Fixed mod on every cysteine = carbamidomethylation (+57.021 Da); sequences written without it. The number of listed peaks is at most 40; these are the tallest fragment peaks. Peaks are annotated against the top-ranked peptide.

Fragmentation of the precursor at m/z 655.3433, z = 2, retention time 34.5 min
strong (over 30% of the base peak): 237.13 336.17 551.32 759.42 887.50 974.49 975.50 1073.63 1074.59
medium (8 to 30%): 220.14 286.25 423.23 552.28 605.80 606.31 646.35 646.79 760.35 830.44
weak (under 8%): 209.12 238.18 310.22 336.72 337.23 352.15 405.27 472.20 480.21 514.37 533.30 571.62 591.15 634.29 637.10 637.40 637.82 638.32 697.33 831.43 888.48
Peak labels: y10 = 974.49; y11 = 1073.63; b2 = 237.13; y7 = 759.42; b3 = 336.17; y11 M+1 = 1074.59; b6 = 551.32; y10 M+1 = 975.50; y9 = 887.50; p-H2O++ = 646.35; b2-NH3 = 220.14; b4 = 423.23; y7 M+1 = 760.35; y12++ = 605.80; y8 = 830.44; b6 M+1 = 552.28; y9 M+1 = 888.48; b5 = 480.21; b6-H2O = 533.30; a2 = 209.12; b4-H2O = 405.27; y8 M+1 = 831.43
Best match: VHVSGAPSSELAR - 99%
PTMs: none; Chemical formula: C55H92N18O19; Calculated mass: 1308.6786 Da; Precursor mass error: -5.0 ppm; Explained intensity: 85%; Cleavages seen: 6 of 12; Protein: Arginine biosynthesis bifunctional protein ArgJ, mitochondrial (AB1Y20_013120, A0AB34IKJ5); Taxon: Prymnesium parvum

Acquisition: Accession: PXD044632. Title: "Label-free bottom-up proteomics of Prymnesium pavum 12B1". The sample originates from Prymnesium parvum. Recorded for this sample: strain: 12B1; material: lyophilized cell pellet; extract: tryptic peptides (urea/SDS lysate). The proteins underwent trypsin digestion. For these measurements the instrument was Orbitrap Fusion and fragmentation was done by CID. The fragment scans are low resolution (about ±0.5 m/z).